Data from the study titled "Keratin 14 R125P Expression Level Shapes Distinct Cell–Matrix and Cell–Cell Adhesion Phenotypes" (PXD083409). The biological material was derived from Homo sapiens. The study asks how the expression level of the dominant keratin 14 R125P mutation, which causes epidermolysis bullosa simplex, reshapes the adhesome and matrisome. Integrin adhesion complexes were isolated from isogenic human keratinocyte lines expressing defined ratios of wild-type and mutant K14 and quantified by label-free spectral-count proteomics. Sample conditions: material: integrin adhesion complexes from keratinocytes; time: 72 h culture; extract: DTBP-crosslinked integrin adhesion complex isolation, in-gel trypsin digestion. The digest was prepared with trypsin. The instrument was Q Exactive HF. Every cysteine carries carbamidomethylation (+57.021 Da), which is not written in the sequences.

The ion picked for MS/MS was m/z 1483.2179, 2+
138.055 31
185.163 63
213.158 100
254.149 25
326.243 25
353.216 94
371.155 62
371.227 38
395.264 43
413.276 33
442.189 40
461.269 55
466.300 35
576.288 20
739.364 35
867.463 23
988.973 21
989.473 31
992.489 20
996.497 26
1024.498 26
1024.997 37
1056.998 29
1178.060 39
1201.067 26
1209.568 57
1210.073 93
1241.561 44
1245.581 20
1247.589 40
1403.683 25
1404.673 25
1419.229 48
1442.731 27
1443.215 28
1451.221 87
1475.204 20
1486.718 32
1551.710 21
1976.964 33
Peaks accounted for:
461.269 → y4
576.288 → y5
739.364 → y6
867.463 → y7
996.497 → y8
1247.589 → y10
1403.683 → y12
1241.561 → y22++
213.158 → b2
326.243 → b3
413.276 → b4
1486.718 → y13-CH4SO
1209.568 → y22-CH4SO++
395.264 → b4-H2O
466.300 → b5-H2O
185.163 → a2
1451.221 → p-CH4SO++
371.155 → int. PSAD
442.189 → int. PSADA
1210.073 → y22-CH4SO++ 13C
Sequence: VIISAPSADAPM(ox)FVM(ox)GVNHEKYDNSLK
Est. probability: 0.90
PTMs: oxidation on M12 and oxidation on M15; Precursor error: -5.0 ppm; Share of listed intensity explained: 59%; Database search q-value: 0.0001; From protein: Glyceraldehyde-3-phosphate dehydrogenase (GAPDH, P04406); Residues: 119-145; Protein's organism: Homo sapiens; Order taken from the database: V1-I2, P6-M15, G16-V17, N18-H19, N24-K27